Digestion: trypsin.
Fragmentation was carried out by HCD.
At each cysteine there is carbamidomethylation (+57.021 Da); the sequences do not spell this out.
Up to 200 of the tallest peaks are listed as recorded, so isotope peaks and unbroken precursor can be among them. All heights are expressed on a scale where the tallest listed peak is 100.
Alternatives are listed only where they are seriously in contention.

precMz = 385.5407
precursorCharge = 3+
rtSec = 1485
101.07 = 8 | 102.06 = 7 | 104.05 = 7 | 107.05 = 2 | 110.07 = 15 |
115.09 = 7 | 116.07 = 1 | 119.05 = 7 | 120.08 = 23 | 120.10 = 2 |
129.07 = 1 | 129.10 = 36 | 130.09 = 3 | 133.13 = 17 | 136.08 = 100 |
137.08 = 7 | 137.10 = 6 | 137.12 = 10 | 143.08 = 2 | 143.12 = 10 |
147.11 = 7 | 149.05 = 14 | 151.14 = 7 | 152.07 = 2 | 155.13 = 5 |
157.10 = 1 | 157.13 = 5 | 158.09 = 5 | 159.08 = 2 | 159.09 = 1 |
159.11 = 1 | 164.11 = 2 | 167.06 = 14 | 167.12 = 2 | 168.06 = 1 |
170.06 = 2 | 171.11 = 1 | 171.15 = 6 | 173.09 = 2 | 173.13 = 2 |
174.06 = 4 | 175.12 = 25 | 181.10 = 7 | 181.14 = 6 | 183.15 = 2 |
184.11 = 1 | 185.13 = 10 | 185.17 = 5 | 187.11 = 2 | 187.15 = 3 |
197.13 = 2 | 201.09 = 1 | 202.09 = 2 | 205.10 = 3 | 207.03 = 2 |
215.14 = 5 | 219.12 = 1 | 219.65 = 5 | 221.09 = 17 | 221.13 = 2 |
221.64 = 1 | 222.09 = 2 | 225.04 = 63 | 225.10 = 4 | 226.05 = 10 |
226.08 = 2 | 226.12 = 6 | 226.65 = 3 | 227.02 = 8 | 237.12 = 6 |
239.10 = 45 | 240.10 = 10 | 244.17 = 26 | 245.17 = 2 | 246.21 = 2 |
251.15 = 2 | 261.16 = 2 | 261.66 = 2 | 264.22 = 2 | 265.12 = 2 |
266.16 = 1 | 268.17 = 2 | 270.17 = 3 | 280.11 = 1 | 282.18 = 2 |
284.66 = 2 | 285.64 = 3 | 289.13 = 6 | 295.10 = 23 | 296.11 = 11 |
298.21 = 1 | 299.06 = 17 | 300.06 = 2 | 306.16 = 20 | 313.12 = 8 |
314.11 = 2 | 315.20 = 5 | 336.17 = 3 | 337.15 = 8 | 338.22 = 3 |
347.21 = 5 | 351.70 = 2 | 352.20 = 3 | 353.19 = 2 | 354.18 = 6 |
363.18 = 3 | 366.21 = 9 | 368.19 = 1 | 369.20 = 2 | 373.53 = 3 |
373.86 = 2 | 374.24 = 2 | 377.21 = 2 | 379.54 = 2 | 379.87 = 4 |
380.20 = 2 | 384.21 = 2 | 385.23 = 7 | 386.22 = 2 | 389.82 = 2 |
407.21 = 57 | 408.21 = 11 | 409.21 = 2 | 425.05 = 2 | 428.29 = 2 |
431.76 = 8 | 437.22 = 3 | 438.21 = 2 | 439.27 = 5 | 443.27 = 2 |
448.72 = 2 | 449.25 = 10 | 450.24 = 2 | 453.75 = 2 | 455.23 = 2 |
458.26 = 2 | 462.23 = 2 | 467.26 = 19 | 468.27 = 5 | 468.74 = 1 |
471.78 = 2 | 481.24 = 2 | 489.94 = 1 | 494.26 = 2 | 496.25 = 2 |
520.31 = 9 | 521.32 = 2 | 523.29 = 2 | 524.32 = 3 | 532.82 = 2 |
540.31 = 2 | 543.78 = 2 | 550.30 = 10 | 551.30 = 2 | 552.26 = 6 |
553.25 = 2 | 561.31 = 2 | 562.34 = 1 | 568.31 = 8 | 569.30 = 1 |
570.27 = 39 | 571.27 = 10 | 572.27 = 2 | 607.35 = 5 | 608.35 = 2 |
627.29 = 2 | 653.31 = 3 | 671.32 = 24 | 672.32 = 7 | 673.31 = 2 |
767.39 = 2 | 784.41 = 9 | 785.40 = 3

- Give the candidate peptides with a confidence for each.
  QNKLTYTMR, 0.99

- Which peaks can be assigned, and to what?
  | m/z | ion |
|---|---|
| 101.07 | a(1) |
| 104.05 | Imm-M |
| 136.08 | Imm-Y |
| 137.08 | Imm-Y isotope |
| 158.09 | y(1)-17 |
| 175.12 | y(1) |
| 225.10 | b(2)-18 |
| 226.08 | b(2)-17 |
| 284.66 | b(5)-17^2+ |
| 285.64 | y(4)^2+ |
| 289.13 | y(2)-17 |
| 306.16 | y(2) |
| 336.17 | y(5)^2+ |
| 353.19 | b(3)-18 |
| 354.18 | b(3)-17 |
| 379.54 | prec-18^3+ |
| 379.87 | prec-17^3+ |
| 380.20 | prec-17^3+ isotope |
| 407.21 | y(3) |
| 408.21 | y(3) isotope |
| 467.26 | b(4)-17 |
| 468.27 | b(4)-17 isotope |
| 552.26 | y(4)-18 |
| 553.25 | y(4)-17 |
| 568.31 | b(5)-17 |
| 570.27 | y(4) |
| 571.27 | y(4) isotope |
| 653.31 | y(5)-18 |
| 671.32 | y(5) |
| 672.32 | y(5) isotope |
| 784.41 | y(6) |

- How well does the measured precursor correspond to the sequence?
  The computed m/z is 385.5377; the error is therefore +7.7 ppm.

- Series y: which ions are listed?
  y1, y2, y3, y4, y5 and y6.

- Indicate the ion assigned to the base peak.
  m/z 136.08 is labelled Imm-Y, which refers to the immonium ion of tyrosine.